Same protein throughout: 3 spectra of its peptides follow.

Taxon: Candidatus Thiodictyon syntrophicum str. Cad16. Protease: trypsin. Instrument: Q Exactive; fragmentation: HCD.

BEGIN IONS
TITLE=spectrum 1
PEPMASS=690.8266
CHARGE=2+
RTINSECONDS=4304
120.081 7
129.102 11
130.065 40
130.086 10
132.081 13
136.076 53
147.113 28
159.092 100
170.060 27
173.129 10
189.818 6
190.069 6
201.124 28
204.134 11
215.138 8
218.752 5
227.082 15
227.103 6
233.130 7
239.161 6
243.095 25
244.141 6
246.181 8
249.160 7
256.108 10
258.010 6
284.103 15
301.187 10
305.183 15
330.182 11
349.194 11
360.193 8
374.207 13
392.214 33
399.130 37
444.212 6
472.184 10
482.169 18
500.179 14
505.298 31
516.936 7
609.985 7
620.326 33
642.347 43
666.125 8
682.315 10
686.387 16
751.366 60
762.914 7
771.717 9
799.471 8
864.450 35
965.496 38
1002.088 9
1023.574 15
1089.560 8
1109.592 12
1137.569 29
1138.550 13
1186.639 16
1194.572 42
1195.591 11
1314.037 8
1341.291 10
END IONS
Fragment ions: y(1) +K 147.113 | y(2) +G 204.134 | y(3) +T 305.183 | y(4) +S 392.214 | y(5) +L 505.298 | y(6) +D 620.326 | y(7) +M 751.366 | y(8) +L 864.450 | y(9) +T 965.496 | y(12) +GGD 1194.572 | y(1)-H2O 129.102 | y(1)-NH3 130.086 | y(4)-H2O 374.207 | precursor-NH3^2 682.315 | int(LS-CO) 173.129 | int(LS) 201.124 | int(TL) 215.138 | immonium W 159.092
Suggested sequence: WGGDTLMDLSTGK (99%)

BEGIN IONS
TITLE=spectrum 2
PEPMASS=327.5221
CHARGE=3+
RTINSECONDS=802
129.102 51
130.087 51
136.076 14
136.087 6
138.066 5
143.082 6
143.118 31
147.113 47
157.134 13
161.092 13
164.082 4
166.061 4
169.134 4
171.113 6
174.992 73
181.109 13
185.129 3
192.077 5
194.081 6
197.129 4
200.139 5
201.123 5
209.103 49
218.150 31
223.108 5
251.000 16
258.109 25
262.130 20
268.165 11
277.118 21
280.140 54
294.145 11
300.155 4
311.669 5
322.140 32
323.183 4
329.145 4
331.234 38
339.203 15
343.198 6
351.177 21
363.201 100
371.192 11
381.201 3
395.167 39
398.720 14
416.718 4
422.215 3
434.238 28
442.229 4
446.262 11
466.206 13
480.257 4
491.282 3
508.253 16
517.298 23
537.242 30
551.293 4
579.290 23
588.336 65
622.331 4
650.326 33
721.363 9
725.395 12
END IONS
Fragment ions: y(1) +K 147.113 | y(2) +A 218.150 | y(3) +L 331.234 | y(4) +D 446.262 | y(5) +A 517.298 | y(6) +A 588.336 | y(7) +H 725.395 | y(7)^2 363.201 | y(8)^2 +A 398.720 | y(9)^2 +A 434.238 | b(2) +IA 185.129 | b(7) 650.326 | y(1)-H2O 129.102 | y(1)-NH3 130.087 | y(2)-H2O 200.139 | y(2)-NH3 201.123 | a(2) 157.134 | a(7) 622.331 | int(AAD) 258.109 | int(AAH) 280.140 | int(ADL) 300.155 | int(AAHA) 351.177 | int(AADL) 371.192 | int(HAAD) 395.167
Suggested sequence: IAAHAADLAK (99%)

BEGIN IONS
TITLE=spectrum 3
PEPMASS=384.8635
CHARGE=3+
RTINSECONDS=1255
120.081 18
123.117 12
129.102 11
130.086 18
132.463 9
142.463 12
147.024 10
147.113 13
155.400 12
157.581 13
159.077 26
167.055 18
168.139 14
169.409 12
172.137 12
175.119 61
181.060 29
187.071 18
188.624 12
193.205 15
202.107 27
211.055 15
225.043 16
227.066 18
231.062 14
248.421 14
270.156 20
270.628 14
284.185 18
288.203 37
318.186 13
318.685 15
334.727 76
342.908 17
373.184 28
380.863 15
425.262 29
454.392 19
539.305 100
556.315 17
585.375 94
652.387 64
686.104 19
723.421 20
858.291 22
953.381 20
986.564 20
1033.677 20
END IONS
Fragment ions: y(1) +R 175.119 | y(2) +L 288.203 | y(3) +H 425.262 | y(4) +N 539.305 | y(4)^2 270.156 | y(5) +L 652.387 | y(6) +A 723.421 | y(5)-NH3^2 318.186 | b(2)-NH3 227.066
Suggested sequence: QDDAALNHLR (99%)

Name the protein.
Phosphomethylpyrimidine synthase (thiC, A0A2K8U7H0).

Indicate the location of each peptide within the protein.
QDDAALNHLR (113-122), WGGDTLMDLSTGK (257-269), IAAHAADLAK (514-523).

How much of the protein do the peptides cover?
33 out of 630 residues (5%).